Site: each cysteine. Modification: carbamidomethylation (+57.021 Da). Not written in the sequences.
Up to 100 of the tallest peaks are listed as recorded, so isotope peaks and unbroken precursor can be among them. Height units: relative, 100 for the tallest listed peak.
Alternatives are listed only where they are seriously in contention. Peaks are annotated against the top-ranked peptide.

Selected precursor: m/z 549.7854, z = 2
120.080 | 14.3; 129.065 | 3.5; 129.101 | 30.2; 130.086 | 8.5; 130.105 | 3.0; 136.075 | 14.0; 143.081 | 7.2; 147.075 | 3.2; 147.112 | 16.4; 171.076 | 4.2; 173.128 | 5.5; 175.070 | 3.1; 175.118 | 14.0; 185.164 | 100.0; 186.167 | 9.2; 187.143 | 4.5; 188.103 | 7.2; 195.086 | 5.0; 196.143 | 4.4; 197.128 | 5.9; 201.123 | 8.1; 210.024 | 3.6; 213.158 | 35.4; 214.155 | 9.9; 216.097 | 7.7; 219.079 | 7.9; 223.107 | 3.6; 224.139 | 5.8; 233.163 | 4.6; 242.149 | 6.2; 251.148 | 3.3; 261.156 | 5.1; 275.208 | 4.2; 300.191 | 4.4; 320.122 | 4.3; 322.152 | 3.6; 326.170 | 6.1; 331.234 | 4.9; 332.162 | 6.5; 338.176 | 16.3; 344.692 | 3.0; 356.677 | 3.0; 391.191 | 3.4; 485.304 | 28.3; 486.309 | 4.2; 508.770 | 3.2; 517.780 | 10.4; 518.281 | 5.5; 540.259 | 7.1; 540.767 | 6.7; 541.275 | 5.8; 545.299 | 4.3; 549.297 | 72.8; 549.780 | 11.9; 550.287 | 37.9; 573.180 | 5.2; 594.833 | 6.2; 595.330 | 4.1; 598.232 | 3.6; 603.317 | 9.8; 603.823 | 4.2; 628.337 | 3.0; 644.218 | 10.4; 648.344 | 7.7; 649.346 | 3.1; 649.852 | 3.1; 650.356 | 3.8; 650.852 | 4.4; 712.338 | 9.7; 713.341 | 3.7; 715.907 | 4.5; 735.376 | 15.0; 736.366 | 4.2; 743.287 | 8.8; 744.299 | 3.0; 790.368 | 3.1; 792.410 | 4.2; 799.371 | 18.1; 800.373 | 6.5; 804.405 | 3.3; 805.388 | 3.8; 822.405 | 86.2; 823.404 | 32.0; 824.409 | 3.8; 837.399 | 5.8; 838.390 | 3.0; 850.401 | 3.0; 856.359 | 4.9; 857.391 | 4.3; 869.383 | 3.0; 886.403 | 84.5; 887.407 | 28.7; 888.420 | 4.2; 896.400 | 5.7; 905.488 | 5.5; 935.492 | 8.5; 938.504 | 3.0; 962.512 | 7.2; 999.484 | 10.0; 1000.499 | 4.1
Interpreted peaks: {"136.08": "imm Y", "175.12": "y1", "185.16": "a2", "186.17": "a2 M+1", "213.16": "b2", "300.19": "b3", "322.15": "y2", "356.68": "y5++", "517.78": "precursor-CH4SO++", "518.28": "precursor-CH4SO++ M+1", "549.78": "precursor++", "648.34": "y5-CH4SO", "649.35": "y5-CH4SO M+1", "712.34": "y5", "713.34": "y5 M+1", "735.38": "y6-CH4SO", "799.37": "y6", "800.37": "y6 M+1", "822.41": "y7-CH4SO", "823.40": "y7-CH4SO M+1", "824.41": "y7-CH4SO M+2", "869.38": "y7-NH3", "886.40": "y7", "887.41": "y7 M+1", "935.49": "y8-CH4SO", "999.48": "y8"}
Leading candidate: VLSSYNLM[Oxidation]R [0.99]
Mods: oxidation on M8
Theoretical neutral mass: 1097.5539 Da
Error: +2.1 ppm
Explained intensity: 49%
Cleavages seen: 6 of 8
Source protein: Dynein heavy chain, cytoplasmic (dhc-1, Q19020)
Position in protein: 391-399
Taxon: Caenorhabditis elegans
Neutral mass: 1097.556 Da
Order not shown by the fragments: Y5-L7

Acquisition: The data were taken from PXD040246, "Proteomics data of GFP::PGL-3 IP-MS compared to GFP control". Sample source (organism): Caenorhabditis elegans. Sample conditions: material: embryos; treatment: heat stress (26 °C); extract: GFP-Trap immunoprecipitation. The peptides come from proteins digested with trypsin. The instrument in this experiment was Orbitrap Exploris 480; ions were fragmented by HCD.